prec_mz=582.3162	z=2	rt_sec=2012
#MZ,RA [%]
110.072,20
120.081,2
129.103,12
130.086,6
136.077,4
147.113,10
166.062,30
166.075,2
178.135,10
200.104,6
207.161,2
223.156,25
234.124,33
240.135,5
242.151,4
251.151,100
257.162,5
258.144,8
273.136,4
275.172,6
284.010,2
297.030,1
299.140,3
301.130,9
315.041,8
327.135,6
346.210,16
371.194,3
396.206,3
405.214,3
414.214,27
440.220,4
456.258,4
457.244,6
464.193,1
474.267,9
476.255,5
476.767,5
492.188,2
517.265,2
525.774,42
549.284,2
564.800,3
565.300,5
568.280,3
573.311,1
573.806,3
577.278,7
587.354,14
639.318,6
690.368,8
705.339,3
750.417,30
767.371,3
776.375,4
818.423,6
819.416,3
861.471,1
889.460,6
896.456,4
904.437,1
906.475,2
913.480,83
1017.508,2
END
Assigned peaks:
y1 +K 147.113
y2 +Q 275.172
y3 +A 346.210
y4 +Q 474.267
y5 +L 587.354
y6 +Y 750.417
y7 +Y 913.480
y7(2+) 457.244
y8(2+) +H 525.774
b2 +LH 251.151
b3 +Y 414.214
b4 +Y 577.278
b5 +L 690.368
b6 +Q 818.423
b7 +A 889.460
y1-H2O 129.103
y1-NH3 130.086
y2-H2O 257.162
y2-NH3 258.144
y4-H2O 456.258
y7-NH3 896.456
y8-NH3(2+) 517.265
b3-H2O 396.206
a2 223.156
a4 549.284
precursor-H2O(2+) 573.311
precursor-NH3(2+) 573.806
int QA 200.104
int LQ 242.151
int HY-CO 273.136
int YY-CO 299.140
int HY 301.130
int YY 327.135
int YLQ 405.214
int YYL 440.220
int HYY 464.193
int YLQA 476.255
int YYLQ 568.280
imm(H) 110.072
imm(Y) 136.077
Peptide: LHYYLQAQK
Estimated confidence: 0.99
PTMs: none
Order taken from the database: none

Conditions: Derived from Homo sapiens. Fragmented using HCD.